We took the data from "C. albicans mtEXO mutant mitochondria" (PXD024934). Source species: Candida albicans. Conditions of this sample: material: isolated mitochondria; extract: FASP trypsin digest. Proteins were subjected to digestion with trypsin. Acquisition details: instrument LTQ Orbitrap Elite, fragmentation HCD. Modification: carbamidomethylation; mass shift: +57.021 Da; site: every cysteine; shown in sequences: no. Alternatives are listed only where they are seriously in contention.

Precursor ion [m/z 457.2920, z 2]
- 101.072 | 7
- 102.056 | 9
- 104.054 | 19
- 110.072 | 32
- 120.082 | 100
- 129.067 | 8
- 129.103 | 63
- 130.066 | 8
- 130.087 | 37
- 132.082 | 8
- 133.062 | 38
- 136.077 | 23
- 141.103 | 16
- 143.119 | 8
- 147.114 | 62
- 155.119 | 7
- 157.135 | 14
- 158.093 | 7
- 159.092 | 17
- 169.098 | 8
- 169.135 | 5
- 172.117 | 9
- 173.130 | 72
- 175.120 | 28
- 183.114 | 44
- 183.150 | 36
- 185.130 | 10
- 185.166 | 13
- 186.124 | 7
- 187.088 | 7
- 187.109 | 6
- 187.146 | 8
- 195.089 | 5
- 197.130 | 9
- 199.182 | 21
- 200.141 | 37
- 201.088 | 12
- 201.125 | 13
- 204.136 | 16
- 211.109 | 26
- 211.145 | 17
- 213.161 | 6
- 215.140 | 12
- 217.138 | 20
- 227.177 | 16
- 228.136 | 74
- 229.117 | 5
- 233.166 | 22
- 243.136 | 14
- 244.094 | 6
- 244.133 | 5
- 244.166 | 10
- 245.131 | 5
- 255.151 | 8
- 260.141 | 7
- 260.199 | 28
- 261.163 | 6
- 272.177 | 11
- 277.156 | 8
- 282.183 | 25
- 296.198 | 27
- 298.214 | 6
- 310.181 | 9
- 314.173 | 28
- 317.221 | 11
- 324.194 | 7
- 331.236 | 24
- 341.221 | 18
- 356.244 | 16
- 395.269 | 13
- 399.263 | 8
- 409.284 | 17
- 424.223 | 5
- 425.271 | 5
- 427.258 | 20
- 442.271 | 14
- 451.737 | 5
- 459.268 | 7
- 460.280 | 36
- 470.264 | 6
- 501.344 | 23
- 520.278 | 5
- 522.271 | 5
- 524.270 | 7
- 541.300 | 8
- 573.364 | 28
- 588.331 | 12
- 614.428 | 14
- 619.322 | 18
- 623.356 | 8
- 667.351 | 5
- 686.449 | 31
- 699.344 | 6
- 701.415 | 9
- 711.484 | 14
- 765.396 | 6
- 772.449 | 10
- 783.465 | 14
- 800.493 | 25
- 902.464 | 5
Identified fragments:
m/z 147.114: y1
m/z 260.199: y2
m/z 331.236: y3
m/z 460.280: y4
m/z 573.364: y5
m/z 686.449: y6
m/z 800.493: y7
m/z 228.136: b2
m/z 341.221: b3
m/z 129.103: y1-18
m/z 130.087: y1-17
m/z 442.271: y4-18
m/z 783.465: y7-17
m/z 211.109: b2-17
m/z 324.194: b3-17
m/z 200.141: a2
m/z 314.173: internal IEA
m/z 427.258: internal LIEA
m/z 470.264: internal NLIE
m/z 102.056: immonium E
Putative IDs:
- LNLIEAIK 99%
Modifications: none
Monoisotopic mass: 912.5644 Da
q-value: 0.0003
Residues whose order the peaks leave open: none